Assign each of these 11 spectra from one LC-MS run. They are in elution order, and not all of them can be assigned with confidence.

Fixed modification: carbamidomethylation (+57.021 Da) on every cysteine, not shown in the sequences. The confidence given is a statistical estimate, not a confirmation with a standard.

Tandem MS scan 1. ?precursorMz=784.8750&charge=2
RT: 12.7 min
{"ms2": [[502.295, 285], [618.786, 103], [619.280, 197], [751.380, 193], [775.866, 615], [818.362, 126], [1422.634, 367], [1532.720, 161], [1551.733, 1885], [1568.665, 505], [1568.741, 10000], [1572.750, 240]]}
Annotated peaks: 502.295 is y5 | 818.362 is y7 +YE[Cation:Al] | 751.380 is b6 | 619.280 is b10 2+ | 1422.634 is b12 +GQ | 775.866 is precursor-H2O 2+ | 1568.741 is precursor
Leading candidate: ERPRPDYEAVGQK, carrying an aluminium ion in place of three protons (+23.958 Da) at an undetermined site
Assignment confidence: low, 40%
Other contenders: none in contention

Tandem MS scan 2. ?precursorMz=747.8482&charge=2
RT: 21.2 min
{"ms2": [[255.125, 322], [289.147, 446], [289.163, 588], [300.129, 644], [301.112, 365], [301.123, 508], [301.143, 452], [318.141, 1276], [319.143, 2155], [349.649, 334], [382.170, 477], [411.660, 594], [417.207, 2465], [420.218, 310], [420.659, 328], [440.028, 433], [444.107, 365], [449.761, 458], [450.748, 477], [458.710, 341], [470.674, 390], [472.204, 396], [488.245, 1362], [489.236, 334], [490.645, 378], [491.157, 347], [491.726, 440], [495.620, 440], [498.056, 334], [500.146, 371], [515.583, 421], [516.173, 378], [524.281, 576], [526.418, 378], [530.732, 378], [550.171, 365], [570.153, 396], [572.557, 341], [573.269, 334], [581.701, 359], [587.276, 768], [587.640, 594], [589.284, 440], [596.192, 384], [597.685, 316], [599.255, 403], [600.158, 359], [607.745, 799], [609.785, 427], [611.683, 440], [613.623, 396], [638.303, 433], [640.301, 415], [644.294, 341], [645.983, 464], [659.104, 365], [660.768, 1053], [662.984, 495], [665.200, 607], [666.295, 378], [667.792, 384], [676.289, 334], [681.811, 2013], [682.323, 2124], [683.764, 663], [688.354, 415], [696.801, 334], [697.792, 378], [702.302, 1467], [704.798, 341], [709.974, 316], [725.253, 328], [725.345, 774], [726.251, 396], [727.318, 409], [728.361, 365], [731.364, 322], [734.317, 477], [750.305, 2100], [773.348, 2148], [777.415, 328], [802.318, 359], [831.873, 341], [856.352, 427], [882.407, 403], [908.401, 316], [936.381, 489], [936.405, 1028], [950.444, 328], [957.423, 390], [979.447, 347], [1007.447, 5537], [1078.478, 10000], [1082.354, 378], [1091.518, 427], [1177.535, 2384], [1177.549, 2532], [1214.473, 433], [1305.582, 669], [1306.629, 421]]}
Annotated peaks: 318.141 is y3 +QGN | 417.207 is y4 +V | 488.245 is y5 +A | 908.401 is y9 | 587.276 is b5 | 702.302 is b6 +D | 773.348 is b7 +A | 936.405 is b8 +Y | 1007.447 is b9 +A | 1078.478 is b10 +A | 1177.549 is b11 +V | 589.284 is b11 2+ | 1305.582 is b12 +Q | 681.811 is b13 2+ +G | 300.129 is y3-H2O | 301.112 is y3-NH3 | 530.732 is b10-H2O 2+ | 644.294 is b12-H2O 2+ | 979.447 is a9
Leading candidate: DVSREDAYAAVQGN
Assignment confidence: very high, 99%
Other contenders: none in contention
Formula: C61H95N19O25
Explained intensity: 45%
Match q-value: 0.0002
Residues whose order the peaks leave open: D1-E5

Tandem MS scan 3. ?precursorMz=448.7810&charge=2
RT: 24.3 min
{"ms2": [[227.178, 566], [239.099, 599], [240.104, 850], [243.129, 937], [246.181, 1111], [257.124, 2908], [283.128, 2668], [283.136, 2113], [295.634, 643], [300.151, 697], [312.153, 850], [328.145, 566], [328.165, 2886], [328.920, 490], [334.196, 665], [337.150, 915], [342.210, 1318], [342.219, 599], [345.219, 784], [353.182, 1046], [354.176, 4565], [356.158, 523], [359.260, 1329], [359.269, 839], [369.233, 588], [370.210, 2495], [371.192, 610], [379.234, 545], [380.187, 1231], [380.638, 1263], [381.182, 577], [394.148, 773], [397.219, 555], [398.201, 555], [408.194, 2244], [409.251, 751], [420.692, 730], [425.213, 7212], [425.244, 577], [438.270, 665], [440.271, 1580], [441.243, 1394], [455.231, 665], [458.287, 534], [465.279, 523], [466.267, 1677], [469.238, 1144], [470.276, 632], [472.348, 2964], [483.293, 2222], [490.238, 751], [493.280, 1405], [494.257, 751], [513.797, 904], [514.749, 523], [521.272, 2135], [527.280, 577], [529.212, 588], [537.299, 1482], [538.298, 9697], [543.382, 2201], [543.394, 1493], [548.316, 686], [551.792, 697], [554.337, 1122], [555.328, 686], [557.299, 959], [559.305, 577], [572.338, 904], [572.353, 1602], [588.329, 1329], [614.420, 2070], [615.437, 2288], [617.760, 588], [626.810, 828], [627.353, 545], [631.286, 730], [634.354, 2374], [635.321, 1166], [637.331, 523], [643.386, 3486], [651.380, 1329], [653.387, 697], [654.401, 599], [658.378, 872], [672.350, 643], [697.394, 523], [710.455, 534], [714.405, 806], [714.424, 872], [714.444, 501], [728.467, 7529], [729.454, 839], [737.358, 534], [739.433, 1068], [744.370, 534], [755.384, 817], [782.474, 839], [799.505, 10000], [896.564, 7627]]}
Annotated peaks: 246.181 is y2 +VK | 359.269 is y3 +L | 472.348 is y4 +I | 543.382 is y5 +A | 614.420 is y6 +A | 728.467 is y7 +N | 799.505 is y8 +A | 283.136 is b3 +PAN | 354.176 is b4 +A | 425.213 is b5 +A | 538.298 is b6 +I | 651.380 is b7 +L | 782.474 is y8-NH3 | 337.150 is b4-NH3 | 521.272 is b6-NH3 | 634.354 is b7-NH3 | 397.219 is a5 | 440.271 is precursor-NH3 2+ | 257.124 is internal ANA | 370.210 is internal NAAI
Leading candidate: PANAAILVK
Assignment confidence: very high, 99%
Other contenders: none in contention
Formula: C41H73N11O11
Explained intensity: 44%
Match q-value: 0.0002
Residues whose order the peaks leave open: V8-K9

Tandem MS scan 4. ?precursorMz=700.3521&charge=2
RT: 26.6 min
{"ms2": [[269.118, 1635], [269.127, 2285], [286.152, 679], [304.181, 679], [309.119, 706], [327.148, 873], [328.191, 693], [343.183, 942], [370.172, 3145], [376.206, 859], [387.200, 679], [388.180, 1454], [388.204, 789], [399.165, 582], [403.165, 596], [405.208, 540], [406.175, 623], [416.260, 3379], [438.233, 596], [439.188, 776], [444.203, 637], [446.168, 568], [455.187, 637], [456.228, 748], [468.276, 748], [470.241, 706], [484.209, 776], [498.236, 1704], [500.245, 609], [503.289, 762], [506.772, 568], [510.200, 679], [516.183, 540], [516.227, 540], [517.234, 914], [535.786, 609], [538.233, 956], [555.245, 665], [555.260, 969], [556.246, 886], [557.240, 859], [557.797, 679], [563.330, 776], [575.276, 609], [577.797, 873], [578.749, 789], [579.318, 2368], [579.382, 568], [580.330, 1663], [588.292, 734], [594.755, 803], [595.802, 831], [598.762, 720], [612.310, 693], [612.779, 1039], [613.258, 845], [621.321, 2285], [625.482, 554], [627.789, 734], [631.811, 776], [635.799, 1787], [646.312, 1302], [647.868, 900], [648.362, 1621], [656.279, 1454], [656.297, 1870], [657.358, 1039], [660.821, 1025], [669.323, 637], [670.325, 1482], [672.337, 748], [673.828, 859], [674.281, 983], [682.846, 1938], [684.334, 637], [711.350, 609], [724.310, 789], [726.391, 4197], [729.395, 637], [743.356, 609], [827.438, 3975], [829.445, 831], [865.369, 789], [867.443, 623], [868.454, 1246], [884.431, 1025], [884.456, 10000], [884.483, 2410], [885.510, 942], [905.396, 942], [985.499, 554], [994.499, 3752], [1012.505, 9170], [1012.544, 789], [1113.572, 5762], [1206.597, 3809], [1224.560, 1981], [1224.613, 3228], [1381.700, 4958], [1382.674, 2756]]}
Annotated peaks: 416.260 is y3 +LQR | 579.318 is y4 +Y | 726.391 is y5 +F | 827.438 is y6 +T | 884.456 is y7 +G | 1012.505 is y8 +Q | 506.772 is y8 2+ | 1113.572 is y9 +T | 621.321 is y10 2+ +Q | 388.180 is b4 | 286.152 is y2-NH3 | 867.443 is y7-NH3 | 994.499 is y8-H2O | 1224.613 is y10-NH3 | 612.310 is y10-H2O 2+ | 269.127 is b3-H2O | 370.172 is b4-H2O | 498.236 is b5-H2O | 555.245 is b6-H2O | 556.246 is b6-NH3 | 656.297 is b7-H2O | 405.208 is internal YLQ
Leading candidate: GTQTQGTFYLQR
Assignment confidence: very high, 99%
Other contenders: none in contention
Formula: C61H94N18O20
Explained intensity: 45%
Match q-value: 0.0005
Residues whose order the peaks leave open: G1-T2, L10-R12

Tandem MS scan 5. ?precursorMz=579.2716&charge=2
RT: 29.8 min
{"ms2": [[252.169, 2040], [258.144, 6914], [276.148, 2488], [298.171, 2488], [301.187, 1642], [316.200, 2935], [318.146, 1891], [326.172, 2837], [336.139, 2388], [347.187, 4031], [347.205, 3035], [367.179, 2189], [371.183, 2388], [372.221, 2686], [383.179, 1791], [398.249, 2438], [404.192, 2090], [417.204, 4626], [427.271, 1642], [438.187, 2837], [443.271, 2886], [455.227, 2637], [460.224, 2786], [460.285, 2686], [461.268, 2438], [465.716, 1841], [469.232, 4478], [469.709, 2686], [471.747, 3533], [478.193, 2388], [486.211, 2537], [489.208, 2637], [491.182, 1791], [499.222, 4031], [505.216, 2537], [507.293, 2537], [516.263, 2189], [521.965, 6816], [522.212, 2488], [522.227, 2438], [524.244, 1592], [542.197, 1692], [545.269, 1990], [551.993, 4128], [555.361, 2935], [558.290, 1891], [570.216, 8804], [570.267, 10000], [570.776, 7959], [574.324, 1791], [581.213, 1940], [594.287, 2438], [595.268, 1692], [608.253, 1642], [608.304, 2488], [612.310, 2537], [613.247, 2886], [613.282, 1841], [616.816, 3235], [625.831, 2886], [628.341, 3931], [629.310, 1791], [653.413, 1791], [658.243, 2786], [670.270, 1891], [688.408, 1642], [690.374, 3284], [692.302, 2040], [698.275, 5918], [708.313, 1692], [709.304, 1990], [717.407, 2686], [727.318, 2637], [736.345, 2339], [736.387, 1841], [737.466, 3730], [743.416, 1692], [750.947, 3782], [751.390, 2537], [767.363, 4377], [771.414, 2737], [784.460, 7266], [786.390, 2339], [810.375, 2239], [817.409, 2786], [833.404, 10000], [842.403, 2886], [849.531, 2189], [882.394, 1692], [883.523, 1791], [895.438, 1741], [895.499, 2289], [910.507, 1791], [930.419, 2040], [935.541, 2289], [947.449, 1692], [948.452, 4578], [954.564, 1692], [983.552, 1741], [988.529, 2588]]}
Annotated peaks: 727.318 is y6 | 469.232 is y8 2+ +PI | 318.146 is b3 +GYP | 570.216 is b5 +ID[Cation:Al] | 698.275 is b6 +Q | 882.394 is b8 +LA | 258.144 is y2-H2O | 709.304 is y6-H2O | 460.224 is y8-H2O 2+ | 570.267 is precursor-H2O 2+
Leading candidate: GYPIDQLAEK + an aluminium ion in place of three protons (+23.958 Da) (site open)
Assignment confidence: high, 90%
Other contenders: none in contention

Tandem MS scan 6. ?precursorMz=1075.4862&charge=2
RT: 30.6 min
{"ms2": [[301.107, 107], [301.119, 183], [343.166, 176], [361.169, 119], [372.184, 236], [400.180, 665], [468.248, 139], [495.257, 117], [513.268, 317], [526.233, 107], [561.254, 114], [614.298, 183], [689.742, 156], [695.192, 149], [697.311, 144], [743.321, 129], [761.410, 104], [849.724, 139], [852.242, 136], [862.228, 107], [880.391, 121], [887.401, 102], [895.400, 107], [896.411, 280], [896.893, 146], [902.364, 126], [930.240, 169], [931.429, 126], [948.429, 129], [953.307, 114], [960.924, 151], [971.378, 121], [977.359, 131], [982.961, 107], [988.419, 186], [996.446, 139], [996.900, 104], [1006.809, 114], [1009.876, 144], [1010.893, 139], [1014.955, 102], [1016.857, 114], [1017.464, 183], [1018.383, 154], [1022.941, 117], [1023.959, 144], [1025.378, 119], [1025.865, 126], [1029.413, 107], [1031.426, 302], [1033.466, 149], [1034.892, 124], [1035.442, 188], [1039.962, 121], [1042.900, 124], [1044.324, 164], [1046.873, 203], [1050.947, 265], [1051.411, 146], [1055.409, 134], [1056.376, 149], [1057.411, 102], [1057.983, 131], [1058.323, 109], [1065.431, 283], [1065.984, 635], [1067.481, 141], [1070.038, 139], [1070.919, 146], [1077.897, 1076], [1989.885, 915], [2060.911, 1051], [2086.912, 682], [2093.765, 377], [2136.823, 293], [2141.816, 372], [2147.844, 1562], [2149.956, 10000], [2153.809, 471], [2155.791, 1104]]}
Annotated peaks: 361.169 is y4 | 561.254 is y6 +AE | 301.119 is b3 +GEN | 400.180 is b4 +V | 513.268 is b5 +I | 895.400 is b16 2+ | 1989.885 is b18 +AE | 2060.911 is b19 +A | 343.166 is y4-H2O | 495.257 is b5-H2O | 697.311 is b7-NH3 | 2149.956 is precursor
Leading candidate: GENVINSQFEEDRAAEAEAA
Assignment confidence: moderate, 65%
Other contenders: none in contention

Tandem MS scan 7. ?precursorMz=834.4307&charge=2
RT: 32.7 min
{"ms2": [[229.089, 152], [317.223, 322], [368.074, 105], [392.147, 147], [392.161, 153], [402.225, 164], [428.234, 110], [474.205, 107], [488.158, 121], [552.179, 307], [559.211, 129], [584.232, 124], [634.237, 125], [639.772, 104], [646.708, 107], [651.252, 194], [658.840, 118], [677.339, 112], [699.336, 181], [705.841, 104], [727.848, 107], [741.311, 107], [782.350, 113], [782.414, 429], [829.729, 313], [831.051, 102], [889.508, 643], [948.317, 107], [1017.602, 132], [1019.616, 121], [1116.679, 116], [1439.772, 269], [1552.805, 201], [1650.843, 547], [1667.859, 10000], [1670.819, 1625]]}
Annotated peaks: 317.223 is y3 +GLK | 889.508 is y8 | 1017.602 is y9 +K | 1116.679 is y10 +V | 1439.772 is y12 +YC | 229.089 is b2 +NN | 392.161 is b3 +Y | 552.179 is b4 +C | 651.252 is b5 +V | 634.237 is b5-NH3 | 1667.859 is precursor
Leading candidate: NNYCVKPFTVQGLK
Assignment confidence: high, 90%
Other contenders: none in contention
Formula: C75H118N20O21S
Explained intensity: 69%
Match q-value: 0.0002
Residues whose order the peaks leave open: P7-Q11, G12-K14

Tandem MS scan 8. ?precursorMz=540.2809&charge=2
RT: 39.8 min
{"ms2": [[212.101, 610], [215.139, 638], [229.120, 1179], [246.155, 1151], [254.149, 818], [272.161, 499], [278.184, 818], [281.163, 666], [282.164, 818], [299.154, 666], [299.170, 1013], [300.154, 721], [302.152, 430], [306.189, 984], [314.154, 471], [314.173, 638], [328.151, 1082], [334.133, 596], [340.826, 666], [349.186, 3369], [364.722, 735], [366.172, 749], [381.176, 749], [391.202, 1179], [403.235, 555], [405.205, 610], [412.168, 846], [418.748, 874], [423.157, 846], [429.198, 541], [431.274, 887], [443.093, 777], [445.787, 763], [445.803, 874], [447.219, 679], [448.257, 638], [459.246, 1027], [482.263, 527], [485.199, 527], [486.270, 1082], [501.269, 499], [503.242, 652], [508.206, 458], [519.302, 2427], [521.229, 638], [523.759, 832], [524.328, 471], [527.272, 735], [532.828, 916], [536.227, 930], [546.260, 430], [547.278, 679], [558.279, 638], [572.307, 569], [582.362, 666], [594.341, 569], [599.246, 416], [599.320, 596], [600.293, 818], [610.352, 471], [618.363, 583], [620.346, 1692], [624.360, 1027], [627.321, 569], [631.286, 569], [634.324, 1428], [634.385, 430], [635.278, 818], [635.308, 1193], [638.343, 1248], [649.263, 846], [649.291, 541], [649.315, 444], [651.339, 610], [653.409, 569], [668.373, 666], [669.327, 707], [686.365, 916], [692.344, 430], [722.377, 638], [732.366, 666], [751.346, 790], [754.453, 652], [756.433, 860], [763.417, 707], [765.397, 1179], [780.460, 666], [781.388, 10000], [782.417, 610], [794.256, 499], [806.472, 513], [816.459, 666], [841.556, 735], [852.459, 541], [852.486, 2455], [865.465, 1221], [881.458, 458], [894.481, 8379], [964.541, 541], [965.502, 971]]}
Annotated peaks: 349.186 is y3 +MAK | 448.257 is y4 +V | 519.302 is y5 +A | 634.324 is y6 +D | 781.388 is y7 +F | 391.202 is y7 2+ | 894.481 is y8 +L | 965.502 is y9 +A | 299.170 is b3 +NAL | 281.163 is b3-H2O | 302.152 is internal AVM | 447.219 is internal ALFD
Leading candidate: NALFDAVMAK
Assignment confidence: very high, 99%
Other contenders: none in contention
Formula: C48H78N12O14S
Explained intensity: 32%
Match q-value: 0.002
Residues whose order the peaks leave open: M8-K10

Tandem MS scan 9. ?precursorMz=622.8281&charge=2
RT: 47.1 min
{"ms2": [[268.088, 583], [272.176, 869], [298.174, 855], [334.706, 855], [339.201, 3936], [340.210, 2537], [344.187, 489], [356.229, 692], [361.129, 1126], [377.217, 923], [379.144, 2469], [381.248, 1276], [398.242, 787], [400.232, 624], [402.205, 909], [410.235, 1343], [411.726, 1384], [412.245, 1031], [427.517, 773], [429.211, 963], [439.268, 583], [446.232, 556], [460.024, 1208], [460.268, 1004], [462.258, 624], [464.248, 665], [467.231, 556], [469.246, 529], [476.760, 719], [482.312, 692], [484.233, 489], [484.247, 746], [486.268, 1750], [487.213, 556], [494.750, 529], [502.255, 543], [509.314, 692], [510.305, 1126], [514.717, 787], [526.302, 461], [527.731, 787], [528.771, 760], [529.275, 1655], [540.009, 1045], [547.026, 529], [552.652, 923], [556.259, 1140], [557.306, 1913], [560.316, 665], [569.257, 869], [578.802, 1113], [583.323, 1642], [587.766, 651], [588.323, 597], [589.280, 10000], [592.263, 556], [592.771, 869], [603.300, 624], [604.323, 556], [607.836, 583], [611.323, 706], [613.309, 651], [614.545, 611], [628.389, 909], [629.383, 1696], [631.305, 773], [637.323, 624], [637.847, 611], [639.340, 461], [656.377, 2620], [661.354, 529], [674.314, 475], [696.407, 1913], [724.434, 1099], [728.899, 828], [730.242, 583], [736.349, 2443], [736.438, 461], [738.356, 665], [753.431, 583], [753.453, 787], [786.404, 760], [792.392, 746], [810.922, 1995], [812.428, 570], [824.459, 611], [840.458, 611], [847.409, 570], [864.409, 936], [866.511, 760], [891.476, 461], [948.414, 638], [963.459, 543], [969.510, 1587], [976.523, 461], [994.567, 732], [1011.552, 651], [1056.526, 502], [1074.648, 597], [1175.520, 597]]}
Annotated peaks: 379.144 is y4 | 589.280 is y6 +PI | 736.349 is y7 +F | 864.409 is y8 +Q | 381.248 is b4 | 509.314 is b5 +Q | 656.377 is b6 +F | 753.431 is b7 +P | 866.511 is b8 +I | 361.129 is y4-H2O | 1056.526 is y10-H2O | 639.340 is b6-NH3 | 339.201 is internal PIQ | 486.268 is internal PIQF | 583.323 is internal PIQFP | 696.407 is internal PIQFPI
Leading candidate: AVPIQFPIGSES
Assignment confidence: moderate, 70%
Other contenders: none in contention

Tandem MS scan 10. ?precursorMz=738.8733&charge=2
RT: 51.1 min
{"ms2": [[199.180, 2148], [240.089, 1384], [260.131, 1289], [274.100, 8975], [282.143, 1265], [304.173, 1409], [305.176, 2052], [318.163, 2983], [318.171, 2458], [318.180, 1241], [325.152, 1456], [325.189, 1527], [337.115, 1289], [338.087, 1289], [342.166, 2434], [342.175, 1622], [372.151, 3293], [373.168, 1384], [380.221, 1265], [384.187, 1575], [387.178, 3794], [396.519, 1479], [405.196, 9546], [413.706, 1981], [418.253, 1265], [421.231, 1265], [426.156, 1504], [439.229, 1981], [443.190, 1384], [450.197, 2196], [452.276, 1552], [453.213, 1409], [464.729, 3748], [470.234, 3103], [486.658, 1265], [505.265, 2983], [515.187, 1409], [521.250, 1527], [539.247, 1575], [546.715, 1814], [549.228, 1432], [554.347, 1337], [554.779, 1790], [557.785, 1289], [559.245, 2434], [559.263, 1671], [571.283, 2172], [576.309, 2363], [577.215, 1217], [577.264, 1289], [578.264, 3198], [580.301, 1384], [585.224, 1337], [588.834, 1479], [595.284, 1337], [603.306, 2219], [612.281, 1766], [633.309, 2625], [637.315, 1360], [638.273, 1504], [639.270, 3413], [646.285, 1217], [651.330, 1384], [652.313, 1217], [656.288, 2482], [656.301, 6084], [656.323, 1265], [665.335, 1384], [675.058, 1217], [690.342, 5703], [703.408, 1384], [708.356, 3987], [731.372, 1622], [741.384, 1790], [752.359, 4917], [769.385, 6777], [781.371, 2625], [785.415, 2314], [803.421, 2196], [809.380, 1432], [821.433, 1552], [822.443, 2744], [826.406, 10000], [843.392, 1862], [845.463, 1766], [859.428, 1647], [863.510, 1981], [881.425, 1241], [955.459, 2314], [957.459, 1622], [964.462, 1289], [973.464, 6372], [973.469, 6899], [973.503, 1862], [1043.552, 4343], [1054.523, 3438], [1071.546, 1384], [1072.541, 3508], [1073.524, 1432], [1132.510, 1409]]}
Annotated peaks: 318.163 is y3 +GEL | 405.196 is y4 +S | 651.330 is y6 +FV | 708.356 is y7 +G | 821.433 is y8 +L | 342.175 is b3 +NVQ | 470.234 is b4 +Q | 656.301 is b6 +DA | 769.385 is b7 +L | 826.406 is b8 +G | 973.469 is b9 +F | 1072.541 is b10 +V | 690.342 is y7-H2O | 803.421 is y8-H2O | 325.152 is b3-NH3 | 453.213 is b4-NH3 | 639.270 is b6-NH3 | 752.359 is b7-NH3 | 809.380 is b8-NH3 | 955.459 is b9-H2O | 1054.523 is b10-H2O | 741.384 is a7 | 274.100 is internal SGE | 318.180 is internal LGF | 372.151 is internal QQD | 373.168 is internal VSGE | 443.190 is internal QQDA
Leading candidate: NVQQDALGFVSGEL
Assignment confidence: very high, 99%
Other contenders: none in contention
Formula: C64H101N17O23
Explained intensity: 43%
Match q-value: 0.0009
Residues whose order the peaks leave open: N1-Q3, D5-A6, G12-L14

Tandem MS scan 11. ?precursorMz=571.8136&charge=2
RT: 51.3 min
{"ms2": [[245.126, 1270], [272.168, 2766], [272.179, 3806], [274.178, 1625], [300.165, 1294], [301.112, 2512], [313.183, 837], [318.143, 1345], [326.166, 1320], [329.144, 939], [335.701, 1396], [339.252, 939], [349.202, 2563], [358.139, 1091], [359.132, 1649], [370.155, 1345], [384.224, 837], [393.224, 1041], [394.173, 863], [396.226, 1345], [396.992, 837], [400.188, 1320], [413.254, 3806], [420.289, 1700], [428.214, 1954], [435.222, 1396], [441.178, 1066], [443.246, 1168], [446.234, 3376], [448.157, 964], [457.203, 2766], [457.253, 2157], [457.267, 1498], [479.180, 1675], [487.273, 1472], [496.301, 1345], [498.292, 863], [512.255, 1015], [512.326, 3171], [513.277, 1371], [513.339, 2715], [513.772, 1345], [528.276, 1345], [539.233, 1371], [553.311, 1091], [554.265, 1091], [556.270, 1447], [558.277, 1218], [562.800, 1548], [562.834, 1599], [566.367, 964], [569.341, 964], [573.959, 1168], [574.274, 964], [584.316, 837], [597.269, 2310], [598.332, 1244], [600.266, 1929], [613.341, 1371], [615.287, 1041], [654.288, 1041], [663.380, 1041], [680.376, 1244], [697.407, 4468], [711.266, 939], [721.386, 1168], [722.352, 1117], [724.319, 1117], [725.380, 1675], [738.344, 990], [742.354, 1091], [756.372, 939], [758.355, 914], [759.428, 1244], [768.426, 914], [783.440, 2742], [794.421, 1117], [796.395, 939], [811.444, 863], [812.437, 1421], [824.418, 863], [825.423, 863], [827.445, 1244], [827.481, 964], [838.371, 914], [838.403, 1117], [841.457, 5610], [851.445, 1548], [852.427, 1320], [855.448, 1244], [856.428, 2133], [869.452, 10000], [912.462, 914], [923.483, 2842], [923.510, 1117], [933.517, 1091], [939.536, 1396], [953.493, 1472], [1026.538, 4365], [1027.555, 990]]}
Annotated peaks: 274.178 is y3 +VGV | 574.274 is y6 +QDG | 300.165 is b2 +WI | 413.254 is b3 +L | 512.326 is b4 +V | 569.341 is b5 +G | 697.407 is b6 +Q | 812.437 is b7 +D | 869.452 is b8 +G | 428.214 is y5-H2O | 556.270 is y6-H2O | 680.376 is b6-NH3 | 794.421 is b7-H2O | 851.445 is b8-H2O | 852.427 is b8-NH3 | 272.179 is a2 | 841.457 is a8 | 562.800 is precursor-H2O 2+ | 301.112 is internal GQD | 329.144 is internal DGVG | 358.139 is internal GQDG
Leading candidate: WILVGQDGVGV
Assignment confidence: very high, 99%
Other contenders: none in contention
Formula: C53H83N13O15
Explained intensity: 32%
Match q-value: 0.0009
Residues whose order the peaks leave open: W1-I2, V9-V11

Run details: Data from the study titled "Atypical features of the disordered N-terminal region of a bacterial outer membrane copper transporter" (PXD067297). The sample originates from Caulobacter vibrioides NA1000. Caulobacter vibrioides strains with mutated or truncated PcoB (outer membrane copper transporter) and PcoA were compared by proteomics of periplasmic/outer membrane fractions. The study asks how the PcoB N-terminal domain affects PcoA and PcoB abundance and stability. Conditions of this sample: strain: NA1000; medium: PYE. The sample was digested using trypsin. Run on timsTOF Pro.